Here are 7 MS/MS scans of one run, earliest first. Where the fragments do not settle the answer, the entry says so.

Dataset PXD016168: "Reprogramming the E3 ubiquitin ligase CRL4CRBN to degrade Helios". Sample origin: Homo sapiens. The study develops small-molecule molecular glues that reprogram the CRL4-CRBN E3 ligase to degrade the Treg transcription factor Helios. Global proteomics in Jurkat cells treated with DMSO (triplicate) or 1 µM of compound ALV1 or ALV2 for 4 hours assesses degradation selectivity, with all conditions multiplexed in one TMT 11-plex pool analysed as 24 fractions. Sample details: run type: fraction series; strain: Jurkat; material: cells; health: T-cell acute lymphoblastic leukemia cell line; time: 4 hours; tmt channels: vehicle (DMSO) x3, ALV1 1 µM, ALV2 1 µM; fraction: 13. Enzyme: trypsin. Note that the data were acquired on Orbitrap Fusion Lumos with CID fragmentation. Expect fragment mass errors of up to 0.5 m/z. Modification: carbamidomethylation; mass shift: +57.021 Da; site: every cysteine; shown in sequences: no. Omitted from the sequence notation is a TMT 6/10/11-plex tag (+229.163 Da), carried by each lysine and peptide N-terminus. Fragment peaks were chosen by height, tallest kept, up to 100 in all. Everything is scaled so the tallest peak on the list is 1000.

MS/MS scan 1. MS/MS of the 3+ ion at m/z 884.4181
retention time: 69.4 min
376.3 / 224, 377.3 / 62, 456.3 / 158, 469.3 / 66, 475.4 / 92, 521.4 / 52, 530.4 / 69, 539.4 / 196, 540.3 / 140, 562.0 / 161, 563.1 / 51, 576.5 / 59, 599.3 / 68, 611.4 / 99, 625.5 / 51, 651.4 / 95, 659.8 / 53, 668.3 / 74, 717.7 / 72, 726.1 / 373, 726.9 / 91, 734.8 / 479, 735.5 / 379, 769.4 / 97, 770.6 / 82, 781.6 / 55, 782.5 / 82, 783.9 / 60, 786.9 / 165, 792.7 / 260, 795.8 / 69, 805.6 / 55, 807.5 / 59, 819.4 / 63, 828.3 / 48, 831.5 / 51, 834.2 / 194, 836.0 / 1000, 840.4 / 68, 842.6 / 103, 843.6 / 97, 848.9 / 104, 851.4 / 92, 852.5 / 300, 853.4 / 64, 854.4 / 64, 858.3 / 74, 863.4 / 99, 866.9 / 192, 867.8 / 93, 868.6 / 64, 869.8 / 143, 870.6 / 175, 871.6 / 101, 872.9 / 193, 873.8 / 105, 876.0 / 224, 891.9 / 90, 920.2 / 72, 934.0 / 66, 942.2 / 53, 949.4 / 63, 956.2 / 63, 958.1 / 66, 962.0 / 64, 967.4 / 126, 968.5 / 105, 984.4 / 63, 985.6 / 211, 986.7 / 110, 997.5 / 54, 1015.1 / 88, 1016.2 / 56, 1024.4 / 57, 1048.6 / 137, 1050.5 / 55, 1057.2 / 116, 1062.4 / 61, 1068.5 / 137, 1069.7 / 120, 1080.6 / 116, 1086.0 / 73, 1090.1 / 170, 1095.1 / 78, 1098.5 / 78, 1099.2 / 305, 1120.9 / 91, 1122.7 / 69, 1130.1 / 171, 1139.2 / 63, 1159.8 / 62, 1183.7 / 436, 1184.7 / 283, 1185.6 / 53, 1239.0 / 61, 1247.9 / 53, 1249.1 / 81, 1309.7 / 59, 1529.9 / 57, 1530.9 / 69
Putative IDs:
1. AYGPYSVTN[Deamidated]CGEHDTTEYK: 98%
Chemical formula: C110[13C]8H173N25[15N]2O40S; Monoisotopic mass: 2650.2263 Da; Mass error: +2.3 ppm; Share of listed intensity explained: 34%; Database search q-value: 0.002; Protein match: Tyrosine-protein phosphatase non-receptor type 6 (PTPN6, P29350); Order not fixed by the main ion series: A1-Y5, S6-T8, C10-E12
Ions assigned: 376.3 y1 | 377.3 y1 M+1 | 539.4 y2 | 562.0 y7 2+ | 668.3 y3 | 726.1 y10-H2O 2+ | 734.8 y10 2+ | 769.4 y4 | 781.6 b5 | 792.7 y11 2+ | 852.5 y5-H2O | 853.4 y5-H2O M+1 | 870.6 y5 | 871.6 y5 M+1 | 942.2 b15 2+ | 985.6 y6 | 986.7 y6 M+1 | 1050.5 b8-H2O | 1057.2 b17 2+ or y16-H2O 2+ | 1068.5 b8 | 1122.7 y7 | 1183.7 b9 | 1184.7 b9 M+1 | 1529.9 b12

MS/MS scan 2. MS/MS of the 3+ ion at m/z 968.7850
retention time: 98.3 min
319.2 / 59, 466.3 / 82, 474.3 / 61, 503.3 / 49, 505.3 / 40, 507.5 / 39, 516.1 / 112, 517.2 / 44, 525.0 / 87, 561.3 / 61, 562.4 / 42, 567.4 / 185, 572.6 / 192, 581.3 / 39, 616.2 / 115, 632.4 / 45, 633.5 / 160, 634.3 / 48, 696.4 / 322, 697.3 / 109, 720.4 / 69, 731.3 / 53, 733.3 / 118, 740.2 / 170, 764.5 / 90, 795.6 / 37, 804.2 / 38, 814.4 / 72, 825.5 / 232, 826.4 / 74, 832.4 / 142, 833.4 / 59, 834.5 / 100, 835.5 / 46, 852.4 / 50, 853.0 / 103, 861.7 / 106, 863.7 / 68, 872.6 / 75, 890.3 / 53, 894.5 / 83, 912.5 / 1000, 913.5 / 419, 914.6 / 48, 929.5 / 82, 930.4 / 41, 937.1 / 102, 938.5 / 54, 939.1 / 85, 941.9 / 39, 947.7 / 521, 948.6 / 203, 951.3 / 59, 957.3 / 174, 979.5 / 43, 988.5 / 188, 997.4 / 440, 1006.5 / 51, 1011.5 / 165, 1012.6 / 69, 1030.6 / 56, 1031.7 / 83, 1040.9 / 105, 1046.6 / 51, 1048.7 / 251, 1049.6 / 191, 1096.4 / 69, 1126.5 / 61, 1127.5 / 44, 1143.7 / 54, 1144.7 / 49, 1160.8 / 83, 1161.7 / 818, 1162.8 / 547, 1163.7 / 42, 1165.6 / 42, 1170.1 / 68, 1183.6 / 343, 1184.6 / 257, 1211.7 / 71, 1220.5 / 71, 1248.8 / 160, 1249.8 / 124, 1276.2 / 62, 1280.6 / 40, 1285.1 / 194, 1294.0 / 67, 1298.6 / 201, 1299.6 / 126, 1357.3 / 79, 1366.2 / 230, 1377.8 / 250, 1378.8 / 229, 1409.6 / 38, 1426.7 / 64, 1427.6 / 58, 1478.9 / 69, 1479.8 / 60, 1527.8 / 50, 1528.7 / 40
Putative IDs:
1. FQGASNLTLSETQN[Deamidated]GDVSEETM[Oxidation]GSR: 98%
Chemical formula: C115[13C]4H191N32[15N]O49S; Monoisotopic mass: 2903.3294 Da; Mass error: +1.3 ppm; Share of listed intensity explained: 71%; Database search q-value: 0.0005; Protein match: ATP-dependent RNA helicase DDX18 (DDX18, Q9NVP1); Order not fixed by the main ion series: F1-Q2, G3-A4, G23-R25
Ions assigned: 319.2 y3 | 466.3 y4 | 505.3 b2 | 525.0 b8 2+ | 567.4 y5 | 633.5 b4 | 634.3 b4 M+1 | 696.4 y6 | 697.3 y6 M+1 | 720.4 b5 | 740.2 b12 2+ | 764.5 y14 2+ | 804.2 b13 2+ | 825.5 y7 | 826.4 y7 M+1 | 834.5 b6 | 835.5 b6 M+1 | 861.7 b14 2+ | 872.6 y16 2+ | 894.5 y8-H2O | 912.5 y8 | 913.5 y8 M+1 | 947.7 b16 2+ or b7 | 979.5 y18 2+ | 997.4 b17 2+ | 1011.5 y9 | 1012.6 y9 M+1 | 1030.6 b8-H2O | 1031.7 b8-NH3 or b18-H2O 2+ | 1040.9 b18 2+ | 1048.7 b8 | 1049.6 b8 M+1 | 1126.5 y10 | 1143.7 b9-H2O | 1160.8 b20-H2O 2+ | 1161.7 b9 | 1162.8 b9 M+1 | 1165.6 y11-H2O | 1183.6 y11 | 1184.6 y11 M+1 | 1248.8 b10 | 1249.8 b10 M+1 | 1280.6 y12-H2O | 1298.6 y12 | 1299.6 y12 M+1 | 1377.8 b11 | 1378.8 b11 M+1 | 1409.6 y13-NH3 | 1426.7 y13 | 1427.6 y13 M+1 | 1478.9 b12 | 1479.8 b12 M+1 | 1527.8 y14 | 1528.7 y14 M+1

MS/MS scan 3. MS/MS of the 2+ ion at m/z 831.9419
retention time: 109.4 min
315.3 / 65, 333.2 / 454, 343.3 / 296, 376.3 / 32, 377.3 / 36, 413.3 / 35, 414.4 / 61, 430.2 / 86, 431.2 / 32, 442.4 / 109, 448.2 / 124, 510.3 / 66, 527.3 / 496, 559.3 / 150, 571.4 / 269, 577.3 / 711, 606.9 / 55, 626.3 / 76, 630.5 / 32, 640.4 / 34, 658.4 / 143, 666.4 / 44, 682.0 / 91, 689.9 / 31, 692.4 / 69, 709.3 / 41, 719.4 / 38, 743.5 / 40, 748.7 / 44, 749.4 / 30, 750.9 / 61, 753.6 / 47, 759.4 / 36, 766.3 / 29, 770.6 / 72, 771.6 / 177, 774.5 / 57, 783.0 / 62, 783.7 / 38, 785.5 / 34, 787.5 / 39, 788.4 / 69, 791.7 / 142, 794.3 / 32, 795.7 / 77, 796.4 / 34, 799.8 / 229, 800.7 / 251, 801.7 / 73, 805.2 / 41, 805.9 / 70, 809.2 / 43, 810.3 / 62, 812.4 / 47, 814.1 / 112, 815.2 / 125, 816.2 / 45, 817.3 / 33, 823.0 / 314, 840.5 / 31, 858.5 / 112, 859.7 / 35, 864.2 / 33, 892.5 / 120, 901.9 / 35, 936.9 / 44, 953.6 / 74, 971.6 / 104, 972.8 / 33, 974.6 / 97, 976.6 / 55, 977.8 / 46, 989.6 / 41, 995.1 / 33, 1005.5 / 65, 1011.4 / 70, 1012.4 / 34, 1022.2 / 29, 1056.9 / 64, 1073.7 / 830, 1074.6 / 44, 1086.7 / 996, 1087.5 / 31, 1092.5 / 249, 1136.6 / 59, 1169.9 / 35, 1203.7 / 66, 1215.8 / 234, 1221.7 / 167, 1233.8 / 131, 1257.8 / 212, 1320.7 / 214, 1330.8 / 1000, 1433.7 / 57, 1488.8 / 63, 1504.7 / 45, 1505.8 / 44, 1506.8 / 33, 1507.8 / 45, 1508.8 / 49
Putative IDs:
1. LVESISLDEN[Deamidated]GTR: 99%
Chemical formula: C67[13C]4H120N17[15N]O27; Monoisotopic mass: 1661.8675 Da; Mass error: +1.1 ppm; Share of listed intensity explained: 56%; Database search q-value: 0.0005; Protein match: E3 ubiquitin-protein ligase RNF213 (RNF213, Q63HN8); Order not fixed by the main ion series: G11-T12
Ions assigned: 333.2 y3 | 343.3 b1 | 414.4 a2 | 430.2 y4-H2O | 442.4 b2 | 448.2 y4 | 559.3 y5-H2O | 571.4 b3 | 577.3 y5 | 630.5 a4 | 640.4 b4-H2O | 658.4 b4 | 743.5 a5 | 753.6 b5-H2O | 771.6 b5 | 787.5 y7-H2O | 788.4 y7-NH3 | 823.0 precursor-H2O 2+ | 840.5 b6-H2O | 858.5 b6 | 859.7 b6 M+1 | 892.5 y8 | 953.6 b7-H2O | 971.6 b7 | 972.8 b7 M+1 | 1005.5 y9 | 1086.7 b8 | 1087.5 b8 M+1 | 1092.5 y10 | 1215.8 b9 | 1221.7 y11 | 1320.7 y12 | 1330.8 b10 | 1488.8 b12

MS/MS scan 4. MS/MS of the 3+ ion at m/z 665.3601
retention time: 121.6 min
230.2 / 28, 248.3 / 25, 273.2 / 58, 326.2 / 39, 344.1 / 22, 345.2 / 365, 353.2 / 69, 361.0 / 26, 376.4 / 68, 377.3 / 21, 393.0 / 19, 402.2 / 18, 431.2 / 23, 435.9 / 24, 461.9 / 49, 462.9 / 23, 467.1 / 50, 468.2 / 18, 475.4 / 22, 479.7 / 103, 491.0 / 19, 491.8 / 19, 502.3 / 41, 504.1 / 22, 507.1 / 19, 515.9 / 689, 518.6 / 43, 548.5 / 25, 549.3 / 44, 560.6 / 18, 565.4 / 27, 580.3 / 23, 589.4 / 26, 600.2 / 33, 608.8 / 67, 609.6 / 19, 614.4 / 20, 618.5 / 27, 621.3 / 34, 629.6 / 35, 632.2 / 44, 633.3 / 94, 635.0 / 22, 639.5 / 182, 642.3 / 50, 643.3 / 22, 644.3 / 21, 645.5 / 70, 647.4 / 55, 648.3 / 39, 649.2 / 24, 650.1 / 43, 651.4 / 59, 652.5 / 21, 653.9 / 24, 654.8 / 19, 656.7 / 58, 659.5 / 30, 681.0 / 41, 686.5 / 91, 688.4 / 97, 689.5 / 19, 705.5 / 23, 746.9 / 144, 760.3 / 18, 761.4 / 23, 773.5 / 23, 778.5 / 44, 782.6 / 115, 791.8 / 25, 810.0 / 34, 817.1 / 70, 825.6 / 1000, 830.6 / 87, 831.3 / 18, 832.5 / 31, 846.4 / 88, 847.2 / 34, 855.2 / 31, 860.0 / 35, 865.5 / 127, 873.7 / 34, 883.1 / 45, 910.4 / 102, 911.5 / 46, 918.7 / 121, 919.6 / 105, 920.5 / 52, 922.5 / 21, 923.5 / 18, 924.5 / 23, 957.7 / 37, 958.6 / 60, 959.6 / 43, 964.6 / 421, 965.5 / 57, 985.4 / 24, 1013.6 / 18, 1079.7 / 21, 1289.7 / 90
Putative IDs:
1. N[Deamidated]GFRPLDVSLYAQQR: 98%
Chemical formula: C86[13C]4H141N24[15N]O26; Monoisotopic mass: 1993.0584 Da; Mass error: +0.0 ppm; Share of listed intensity explained: 53%; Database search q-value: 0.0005; Protein match: La-related protein 4B (LARP4B, Q92615); Order not fixed by the main ion series: G2-F3, P5-L6, L10-Y11
Ions assigned: 345.2 b1 | 431.2 y3 | 502.3 y4 | 515.9 b7 2+ | 549.3 b3 | 565.4 b8 2+ | 645.5 y11 2+ | 688.4 b4-NH3 | 689.5 b4-NH3 M+1 | 705.5 b4 | 746.9 b11 2+ | 778.5 y6 | 782.6 b12 2+ | 825.6 y14 2+ | 846.4 b13 2+ | 865.5 y7 | 910.4 b14 2+ | 964.6 y8 | 965.5 y8 M+1 | 1079.7 y9 | 1289.7 y11

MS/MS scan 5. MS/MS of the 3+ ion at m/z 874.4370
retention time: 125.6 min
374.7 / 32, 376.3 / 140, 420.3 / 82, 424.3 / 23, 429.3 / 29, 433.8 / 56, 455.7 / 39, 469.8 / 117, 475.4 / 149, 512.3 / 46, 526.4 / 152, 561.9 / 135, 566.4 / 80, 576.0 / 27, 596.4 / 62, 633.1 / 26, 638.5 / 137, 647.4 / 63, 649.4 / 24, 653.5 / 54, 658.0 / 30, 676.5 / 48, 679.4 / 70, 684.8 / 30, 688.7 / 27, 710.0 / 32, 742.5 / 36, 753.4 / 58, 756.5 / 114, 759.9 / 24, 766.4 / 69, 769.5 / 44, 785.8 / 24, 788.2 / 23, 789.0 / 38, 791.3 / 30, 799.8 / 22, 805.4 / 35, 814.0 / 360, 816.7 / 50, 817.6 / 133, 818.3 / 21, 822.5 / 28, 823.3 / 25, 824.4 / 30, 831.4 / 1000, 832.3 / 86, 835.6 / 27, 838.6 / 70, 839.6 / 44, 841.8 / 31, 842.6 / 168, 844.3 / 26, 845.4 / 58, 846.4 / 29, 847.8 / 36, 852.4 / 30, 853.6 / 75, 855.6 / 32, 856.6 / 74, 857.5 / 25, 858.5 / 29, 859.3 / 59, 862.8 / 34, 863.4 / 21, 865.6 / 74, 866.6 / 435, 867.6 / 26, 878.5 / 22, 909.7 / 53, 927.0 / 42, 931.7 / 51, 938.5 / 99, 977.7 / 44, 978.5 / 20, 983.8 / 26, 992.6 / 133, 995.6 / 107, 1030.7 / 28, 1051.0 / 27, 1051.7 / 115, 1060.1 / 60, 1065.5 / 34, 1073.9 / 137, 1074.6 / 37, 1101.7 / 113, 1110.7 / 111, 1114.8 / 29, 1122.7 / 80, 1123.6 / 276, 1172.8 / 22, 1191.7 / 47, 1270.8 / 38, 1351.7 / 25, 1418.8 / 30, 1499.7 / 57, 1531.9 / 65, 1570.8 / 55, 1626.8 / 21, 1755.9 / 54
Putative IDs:
1. QAHLCVLAS[Formyl]NCDEPMYVK: 85%
2. something unlisted: 15%
Chemical formula: C107[13C]8H183N27[15N]2O34S3; Monoisotopic mass: 2620.2853 Da; Mass error: +1.5 ppm; Share of listed intensity explained: 50%; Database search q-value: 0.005; Protein match: Small ribosomal subunit protein eS12 (RPS12, P25398); Order not fixed by the main ion series: Q1-A2, S9-N10
Ions assigned: 376.3 y1 | 420.3 b5 2+ | 429.3 b2 | 433.8 y5 2+ | 469.8 b6 2+ | 475.4 y2 | 526.4 b7 2+ | 561.9 b8 2+ | 566.4 b3 | 638.5 y3 | 676.5 b10 2+ | 679.4 b4 | 756.5 b11 2+ | 769.5 y4 | 814.0 b12 2+ | 822.5 b5-NH3 | 842.6 y12 2+ | 866.6 y5 | 867.6 y5 M+1 | 878.5 b13 2+ | 927.0 b14 2+ | 938.5 b6 | 992.6 b15 2+ | 995.6 y6 | 1051.7 b7 | 1073.9 b16 2+ | 1110.7 y7 | 1122.7 b8 | 1123.6 b17 2+ or y17-H2O 2+ | 1270.8 y8 | 1351.7 b10 | 1499.7 y10 | 1570.8 y11 | 1626.8 b12 | 1755.9 b13

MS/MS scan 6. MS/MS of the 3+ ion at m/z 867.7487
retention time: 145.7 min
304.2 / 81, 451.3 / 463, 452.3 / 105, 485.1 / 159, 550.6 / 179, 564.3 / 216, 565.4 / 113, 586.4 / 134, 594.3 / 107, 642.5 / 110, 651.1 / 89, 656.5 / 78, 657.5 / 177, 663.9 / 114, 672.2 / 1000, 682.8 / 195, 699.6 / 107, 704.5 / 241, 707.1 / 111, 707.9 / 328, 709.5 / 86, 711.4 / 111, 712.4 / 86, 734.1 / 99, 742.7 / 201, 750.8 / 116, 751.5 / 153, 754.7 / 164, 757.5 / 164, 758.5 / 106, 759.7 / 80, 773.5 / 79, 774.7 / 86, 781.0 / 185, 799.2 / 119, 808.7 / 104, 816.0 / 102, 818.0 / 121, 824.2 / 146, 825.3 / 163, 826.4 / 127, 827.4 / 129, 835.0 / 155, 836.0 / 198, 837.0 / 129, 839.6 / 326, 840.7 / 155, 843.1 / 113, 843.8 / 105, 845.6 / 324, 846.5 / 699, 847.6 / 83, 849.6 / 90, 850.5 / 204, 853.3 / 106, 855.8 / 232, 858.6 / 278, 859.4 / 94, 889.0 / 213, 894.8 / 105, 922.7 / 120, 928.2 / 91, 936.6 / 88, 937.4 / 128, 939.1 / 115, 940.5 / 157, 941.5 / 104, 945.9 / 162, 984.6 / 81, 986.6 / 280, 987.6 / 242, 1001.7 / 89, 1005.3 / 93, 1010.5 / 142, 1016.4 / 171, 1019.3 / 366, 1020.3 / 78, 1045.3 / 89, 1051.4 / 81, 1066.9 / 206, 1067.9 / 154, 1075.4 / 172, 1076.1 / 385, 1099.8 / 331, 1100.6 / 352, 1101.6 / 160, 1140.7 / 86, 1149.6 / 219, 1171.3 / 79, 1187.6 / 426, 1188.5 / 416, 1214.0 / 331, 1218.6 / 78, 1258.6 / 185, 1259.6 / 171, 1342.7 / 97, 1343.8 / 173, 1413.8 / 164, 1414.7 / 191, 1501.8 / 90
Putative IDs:
1. NLEGNTQLNEASCNDFLFER selected as M+1: 85%
2. NLEGNTQLN[Deamidated]EASCNDFLFER: 10%
Chemical formula: C107[13C]4H171N30[15N]O39S; Monoisotopic mass: 2599.2176 Da; Share of listed intensity explained: 34%; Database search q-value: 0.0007; Protein match: Protein PRR14L (PRR14L, Q5THK1); Order not fixed by the main ion series: N1-E3, G4-N5, N9-E10, N14-D15
Ions assigned, taking the likeliest candidate: 304.2 y2 | 451.3 y3 | 452.3 y3 M+1 | 564.3 y4 | 586.4 b3 | 672.2 b10 2+ | 711.4 y5 | 757.5 b5 | 858.6 b6 | 940.5 y7 | 941.5 y7 M+1 | 945.9 b15 2+ | 986.6 b7 | 1019.3 b16 2+ | 1099.8 b8 | 1100.6 y8 | 1101.6 y8 M+1 | 1187.6 y9 | 1214.0 b19 2+ | 1258.6 y10 | 1259.6 y10 M+1 | 1342.7 b10 | 1413.8 b11 | 1501.8 y12

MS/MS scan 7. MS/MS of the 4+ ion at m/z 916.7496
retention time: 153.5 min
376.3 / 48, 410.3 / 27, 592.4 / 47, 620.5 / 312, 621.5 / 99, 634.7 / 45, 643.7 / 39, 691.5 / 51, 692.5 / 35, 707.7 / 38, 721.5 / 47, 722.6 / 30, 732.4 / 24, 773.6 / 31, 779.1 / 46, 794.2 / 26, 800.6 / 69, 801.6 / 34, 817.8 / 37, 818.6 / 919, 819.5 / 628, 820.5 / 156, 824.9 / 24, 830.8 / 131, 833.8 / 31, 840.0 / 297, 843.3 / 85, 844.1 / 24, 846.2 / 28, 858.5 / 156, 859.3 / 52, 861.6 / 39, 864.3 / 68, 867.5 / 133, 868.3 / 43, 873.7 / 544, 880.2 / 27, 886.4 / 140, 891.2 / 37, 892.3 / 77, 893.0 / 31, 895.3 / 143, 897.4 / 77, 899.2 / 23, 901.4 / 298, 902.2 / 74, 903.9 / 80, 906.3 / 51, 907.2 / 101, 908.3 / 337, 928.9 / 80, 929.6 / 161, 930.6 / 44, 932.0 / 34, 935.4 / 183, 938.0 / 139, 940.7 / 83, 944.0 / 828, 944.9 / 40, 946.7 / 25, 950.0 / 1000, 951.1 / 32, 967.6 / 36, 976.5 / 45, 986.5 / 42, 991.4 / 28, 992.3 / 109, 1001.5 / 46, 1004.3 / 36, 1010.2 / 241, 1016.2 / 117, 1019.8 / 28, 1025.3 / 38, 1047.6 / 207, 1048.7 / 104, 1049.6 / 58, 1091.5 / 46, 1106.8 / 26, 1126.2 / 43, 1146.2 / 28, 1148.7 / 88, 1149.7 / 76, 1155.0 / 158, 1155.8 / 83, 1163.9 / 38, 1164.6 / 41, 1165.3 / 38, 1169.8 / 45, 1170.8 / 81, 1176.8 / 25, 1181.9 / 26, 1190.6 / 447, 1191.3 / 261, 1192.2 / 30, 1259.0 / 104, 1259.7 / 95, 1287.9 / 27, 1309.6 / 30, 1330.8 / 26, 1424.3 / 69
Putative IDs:
1. TNFVQPMPGEGLR[Dimethyl]PSLPTQAHTTQPTPFK: 80%
2. something unlisted: 20%
Ions assigned: 376.3 y1 | 592.4 b3 | 620.5 y3 | 621.5 y3 M+1 | 691.5 b4 | 721.5 y4 | 800.6 y5-H2O | 818.6 y5 | 843.3 b13 2+ | 907.2 b23 3+ | 929.6 y6-NH3 | 930.6 y6-NH3 M+1 | 935.4 b15 2+ | 946.7 y6 | 1047.6 y7 or b7 | 1148.7 y8 | 1149.7 y8 M+1 | 1155.0 b19 2+ | 1190.6 b20 2+ | 1259.0 b21 2+ | 1330.8 b10